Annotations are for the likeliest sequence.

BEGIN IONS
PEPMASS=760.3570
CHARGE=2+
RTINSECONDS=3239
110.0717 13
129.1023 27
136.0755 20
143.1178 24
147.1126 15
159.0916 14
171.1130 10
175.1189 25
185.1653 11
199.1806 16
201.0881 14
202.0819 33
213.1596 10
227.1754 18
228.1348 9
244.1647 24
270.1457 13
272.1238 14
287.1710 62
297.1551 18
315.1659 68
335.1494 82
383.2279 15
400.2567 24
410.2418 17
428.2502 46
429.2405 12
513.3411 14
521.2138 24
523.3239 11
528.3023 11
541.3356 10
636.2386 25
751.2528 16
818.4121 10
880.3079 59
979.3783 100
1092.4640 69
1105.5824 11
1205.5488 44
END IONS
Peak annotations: y1 175.12, y2 335.15, y4 521.21, y5 636.24, y7 880.31, y8 979.38, y9 1092.46, y10 1205.55, b3 202.08, b4 315.17, b5 428.25, b6 541.34, b4-18 297.16, b5-18 410.24, b6-18 523.32, a4 287.17, a5 400.26, a6 513.34, int(GI-28) 143.12, int(GI) 171.11, int(LV-28) 185.17, int(IL-28) 199.18, int(LV) 213.16, int(IL) 227.18, int(GGI) 228.13
Best hit: SGGILLVEDDADC[Carbamidomethyl]R
How sure: 0.99
PTMs: carbamidomethylation on C13 | Share of listed intensity explained: 79% | Species: Myxococcus xanthus | Observed mass: 1518.699 Da | Residues whose order the peaks leave open: S1-G3, E8-D9, A11-D12

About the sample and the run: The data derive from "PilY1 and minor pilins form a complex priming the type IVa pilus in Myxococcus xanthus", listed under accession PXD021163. This one is from Myxococcus xanthus DK 1622. Experimental condition: strain: DK1622 derivative. Protease for the digest: trypsin. Instrument | Q Exactive.